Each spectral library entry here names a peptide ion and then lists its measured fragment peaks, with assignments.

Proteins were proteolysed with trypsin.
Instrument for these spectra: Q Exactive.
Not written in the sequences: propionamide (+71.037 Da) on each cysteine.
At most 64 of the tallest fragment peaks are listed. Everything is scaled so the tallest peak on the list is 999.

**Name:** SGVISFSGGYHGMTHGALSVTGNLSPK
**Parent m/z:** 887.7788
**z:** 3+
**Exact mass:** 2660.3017
Product m/z	Relative	assignment
101.0715	122
110.0718	176	imm H
120.0813	143	imm F
129.1024	165	y1-H2O
136.0758	172	imm Y
147.1132	112	y1
159.0914	171
175.1189	110
186.0878	141
199.1083	130
201.1234	163
226.1553	105	y2-H2O
232.1405	155
240.0987	115
243.1342	128
244.1300	999	b3
244.1658	412	y2
258.1091	159
285.1563	292	int GNL
315.1698	166	int NLS
331.1988	188	y3
354.1783	160
368.1929	173
372.1900	102	int VTGN
386.2041	670	int TGNL
398.2429	116
410.2025	146
440.2543	115
450.2342	105
457.2822	155
460.2154	97
467.2624	360
468.2525	119
485.2728	401
510.2295	144
557.3059	714
580.3524	108
597.3228	145
598.3604	114
609.2985	127
615.3433	177	y6
708.3701	96
709.3920	106
710.4010	136
716.3937	117	y7
727.4009	123
798.4341	102	y8-NH3
853.9343	139	y17++
902.4962	163	y9
958.4654	102
992.4932	185	y20++
995.5547	187
996.5577	311
1036.0072	306	y21++
1105.5084	96
1109.5421	221
1125.5964	124
1143.6393	143	y12
1144.5706	134
1153.0641	459	y23++
1170.5371	97
1234.5531	137
1288.6656	142
1404.6439	113
Certainty: 0.99